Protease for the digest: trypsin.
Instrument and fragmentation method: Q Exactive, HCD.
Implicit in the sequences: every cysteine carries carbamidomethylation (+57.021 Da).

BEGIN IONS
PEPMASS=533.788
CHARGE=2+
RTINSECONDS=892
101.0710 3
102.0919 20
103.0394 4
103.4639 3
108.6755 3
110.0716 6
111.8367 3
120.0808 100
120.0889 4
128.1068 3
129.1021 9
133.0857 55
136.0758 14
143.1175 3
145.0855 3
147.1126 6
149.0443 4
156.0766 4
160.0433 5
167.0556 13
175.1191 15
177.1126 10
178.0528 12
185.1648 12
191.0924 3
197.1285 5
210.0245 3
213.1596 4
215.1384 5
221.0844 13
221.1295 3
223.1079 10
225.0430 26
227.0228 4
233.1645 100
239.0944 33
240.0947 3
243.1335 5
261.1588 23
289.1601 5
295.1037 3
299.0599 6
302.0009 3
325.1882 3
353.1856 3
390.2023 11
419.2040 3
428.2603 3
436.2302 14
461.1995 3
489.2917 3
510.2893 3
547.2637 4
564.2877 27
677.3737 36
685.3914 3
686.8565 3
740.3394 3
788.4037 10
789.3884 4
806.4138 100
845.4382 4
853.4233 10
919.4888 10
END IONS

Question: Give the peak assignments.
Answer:
175.1191: y_1
289.1601: y_2
436.2302: y_3
564.2877: y_4
677.3737: y_5
806.4138: y_6
919.4888: y_7
261.1588: b_2
390.2023: b_3
419.2040: y_3-NH3
547.2637: y_4-NH3
788.4037: y_6-H2O
789.3884: y_6-NH3
233.1645: a_2
215.1384: int IE-CO
243.1335: int IE
101.0710: immonium Q
120.0808: immonium F

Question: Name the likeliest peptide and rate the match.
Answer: {"FIEIQFNR": "confident, 99%"}

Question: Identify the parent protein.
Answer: Myosin-I heavy chain (myoI, Q9U1M8, Dictyostelium discoideum), residues 164 to 171.

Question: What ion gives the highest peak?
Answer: The annotation at m/z 233.1645 is a_2, which stands for the first 2 residues (FI), charge 1+, minus CO.